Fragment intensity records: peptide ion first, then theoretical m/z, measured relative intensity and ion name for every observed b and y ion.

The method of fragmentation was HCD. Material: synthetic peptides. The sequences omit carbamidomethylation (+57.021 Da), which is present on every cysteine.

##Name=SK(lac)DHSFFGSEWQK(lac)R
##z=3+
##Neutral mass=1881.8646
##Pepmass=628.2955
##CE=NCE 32
175.119 55 = y1; 252.150 4 = y3(2+); 270.624 2 = b4(2+); 288.155 13 = b2
314.140 6 = b5(2+); 345.190 21 = y4(2+); 375.235 34 = y2; 387.674 7 = b6(2+)
403.182 3 = b3; 409.711 1 = y5(2+); 461.209 2 = b7(2+); 481.738 3 = y7(2+)
503.294 71 = y3; 533.235 5 = b9(2+); 540.241 11 = b4; 627.273 13 = b5
628.807 37 = y9(2+); 689.373 100 = y4; 690.796 1 = b11(2+); 740.852 5 = y11(2+)
774.342 25 = b6; 798.365 2 = y12(2+); 818.416 25 = y5; 854.884 2 = b13(2+)
905.448 11 = y6; 921.410 17 = b7; 962.469 36 = y7; 978.432 15 = b8
1065.464 11 = b9; 1109.537 3 = y8; 1194.506 8 = b10; 1508.644 1 = b12

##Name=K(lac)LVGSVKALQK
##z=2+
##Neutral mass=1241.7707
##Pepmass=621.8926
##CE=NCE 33
147.113 6 = y1; 314.207 15 = b2; 413.276 32 = b3; 415.758 4 = y8(2+)
470.297 1 = b4; 557.329 2 = b5; 656.398 2 = b6; 830.509 100 = y8
1042.662 27 = y10

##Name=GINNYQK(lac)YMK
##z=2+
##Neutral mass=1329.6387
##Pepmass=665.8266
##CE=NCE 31
147.113 100 = y1; 171.113 34 = b2; 278.153 12 = y2; 285.156 30 = b3
399.199 24 = b4; 441.217 29 = y3; 445.722 7 = b7(2+); 562.262 6 = b5
641.333 19 = y4; 769.391 43 = y5; 890.437 6 = b7; 932.455 39 = y6
1046.498 12 = y7; 1160.541 15 = y8

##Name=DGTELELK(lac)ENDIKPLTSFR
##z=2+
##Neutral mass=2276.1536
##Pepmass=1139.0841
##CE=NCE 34
175.119 33 = y1; 274.103 12 = b3; 403.146 15 = b4; 409.219 10 = y3
510.267 14 = y4; 516.230 12 = b5; 645.273 17 = b6; 720.404 100 = y6
758.357 8 = b7; 848.499 26 = y7; 961.583 36 = y8; 1076.610 14 = y9
1190.653 26 = y10; 1319.695 45 = y11; 1519.812 28 = y12; 1632.896 16 = y13
1761.938 12 = y14

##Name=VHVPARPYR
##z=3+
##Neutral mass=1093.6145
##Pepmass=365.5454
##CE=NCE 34
175.119 24 = y1; 218.121 2 = y3(2+); 237.135 52 = b2; 296.172 2 = y4(2+)
331.690 4 = y5(2+); 336.203 4 = b3; 338.182 5 = y2; 380.217 100 = y6(2+)
429.751 67 = y7(2+); 435.235 26 = y3; 498.280 4 = y8(2+); 759.426 12 = y6

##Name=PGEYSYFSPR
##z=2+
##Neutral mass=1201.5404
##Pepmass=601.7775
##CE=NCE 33
155.081 36 = b2; 175.119 12 = y1; 272.172 7 = y2; 284.124 51 = b3
359.204 12 = y3; 447.187 11 = b4; 506.272 22 = y4; 534.219 2 = b5
669.336 27 = y5; 697.283 1 = b6; 756.367 61 = y6; 919.431 61 = y7
1048.473 33 = y8; 1105.495 100 = y9

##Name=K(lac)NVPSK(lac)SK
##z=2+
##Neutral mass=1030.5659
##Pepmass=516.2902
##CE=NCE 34
147.113 24 = y1; 234.145 8 = y2; 315.166 62 = b2; 414.235 22 = b3
434.261 10 = y3; 521.293 11 = y4; 618.346 100 = y5; 717.414 20 = y6
831.457 15 = y7

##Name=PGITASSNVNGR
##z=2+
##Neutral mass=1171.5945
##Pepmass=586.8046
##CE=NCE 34
155.081 65 = b2; 175.119 57 = y1; 232.140 3 = y2; 268.166 25 = b3
346.183 6 = y3; 369.213 5 = b4; 440.250 4 = b5; 445.252 5 = y4
559.295 7 = y5; 646.327 18 = y6; 733.359 59 = y7; 804.396 58 = y8
905.444 100 = y9; 1018.528 16 = y10; 1075.549 42 = y11

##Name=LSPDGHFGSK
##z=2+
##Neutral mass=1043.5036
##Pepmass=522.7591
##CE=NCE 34
147.113 5 = y1; 201.123 18 = b2; 234.145 3 = y2; 291.166 6 = y3
298.176 1 = b3; 316.661 3 = y6(2+); 374.175 4 = y7(2+); 422.701 100 = y8(2+)
438.235 16 = y4; 466.217 19 = y9(2+); 575.294 5 = y5; 632.315 33 = y6
747.342 43 = y7; 844.395 52 = y8; 931.427 9 = y9

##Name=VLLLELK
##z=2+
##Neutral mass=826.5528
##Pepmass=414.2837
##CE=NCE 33
147.113 40 = y1; 213.160 49 = b2; 260.197 92 = y2; 389.239 30 = y3
502.324 51 = y4; 615.408 100 = y5; 728.492 34 = y6